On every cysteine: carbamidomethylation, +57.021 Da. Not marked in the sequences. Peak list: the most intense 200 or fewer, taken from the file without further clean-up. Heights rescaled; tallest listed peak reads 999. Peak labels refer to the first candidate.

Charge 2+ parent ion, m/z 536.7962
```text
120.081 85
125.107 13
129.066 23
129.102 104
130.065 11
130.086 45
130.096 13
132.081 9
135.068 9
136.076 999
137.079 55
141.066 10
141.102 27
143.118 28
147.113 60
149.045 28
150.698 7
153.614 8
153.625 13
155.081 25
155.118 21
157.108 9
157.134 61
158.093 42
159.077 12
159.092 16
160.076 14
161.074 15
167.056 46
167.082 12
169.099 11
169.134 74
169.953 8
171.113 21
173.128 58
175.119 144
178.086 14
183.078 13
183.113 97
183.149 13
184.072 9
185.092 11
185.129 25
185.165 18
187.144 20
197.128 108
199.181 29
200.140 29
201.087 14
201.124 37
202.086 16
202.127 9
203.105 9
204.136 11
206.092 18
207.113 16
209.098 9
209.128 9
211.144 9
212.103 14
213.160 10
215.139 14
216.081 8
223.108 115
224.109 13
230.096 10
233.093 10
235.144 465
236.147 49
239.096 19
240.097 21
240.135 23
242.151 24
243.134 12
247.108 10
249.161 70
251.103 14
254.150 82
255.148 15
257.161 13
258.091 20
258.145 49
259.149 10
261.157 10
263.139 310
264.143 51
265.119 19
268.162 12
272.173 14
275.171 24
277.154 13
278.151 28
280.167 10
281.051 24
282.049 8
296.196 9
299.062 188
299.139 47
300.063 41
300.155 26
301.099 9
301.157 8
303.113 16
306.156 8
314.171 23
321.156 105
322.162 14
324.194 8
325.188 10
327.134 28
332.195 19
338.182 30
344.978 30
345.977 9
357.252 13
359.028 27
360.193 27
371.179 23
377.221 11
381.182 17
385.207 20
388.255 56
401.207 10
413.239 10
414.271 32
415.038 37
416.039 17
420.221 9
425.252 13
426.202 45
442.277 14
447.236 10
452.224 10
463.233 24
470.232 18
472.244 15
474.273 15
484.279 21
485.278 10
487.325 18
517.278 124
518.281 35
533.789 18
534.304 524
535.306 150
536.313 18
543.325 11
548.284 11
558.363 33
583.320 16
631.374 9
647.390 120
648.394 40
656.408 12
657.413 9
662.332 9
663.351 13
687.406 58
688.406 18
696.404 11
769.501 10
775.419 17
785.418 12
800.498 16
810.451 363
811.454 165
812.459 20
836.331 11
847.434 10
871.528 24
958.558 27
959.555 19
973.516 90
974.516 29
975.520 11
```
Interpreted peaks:
175.119,y1 +R
338.182,y2 +Y
534.304,y4 +PV
647.390,y5 +I
324.194,y5++
810.451,y6 +Y
973.516,y7 +Y
263.139,b2 +VY
426.202,b3 +Y
157.108,y1-H2O
158.093,y1-NH3
321.156,y2-NH3
420.221,y3-NH3
517.278,y4-NH3
235.144,a2
169.134,internal PV-CO
183.149,internal IP-CO
197.128,internal PV
211.144,internal IP
249.161,internal YI-CO
277.154,internal YI
299.139,internal YY-CO
327.134,internal YY
360.193,internal PVY
136.076,immonium Y
137.079,immonium Y isotope
236.147,a2 isotope
264.143,b2 isotope
322.162,y2-NH3 isotope
518.281,y4-NH3 isotope
535.306,y4 isotope
536.313,y4 2nd isotope
648.394,y5 isotope
811.454,y6 isotope
812.459,y6 2nd isotope
974.516,y7 isotope
975.520,y7 2nd isotope
Best candidate: VYYIPVYR
Match confidence: 99%
Lower-ranked matches: none
Calculated mass: 1071.5753 Da; Intensity explained: 59%; Bonds covered: 6 of 7; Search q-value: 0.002; Precursor neutral mass: 1071.578 Da; Order not fixed by the main ion series: P5-V6

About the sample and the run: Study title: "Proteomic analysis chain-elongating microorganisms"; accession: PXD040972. Recorded for this sample: organism: Clostridium kluyveri-dominated enrichment culture; material: cell pellet; medium: mineral medium. The digest was prepared with trypsin. MS2 spectra: HCD, acquired on Q Exactive.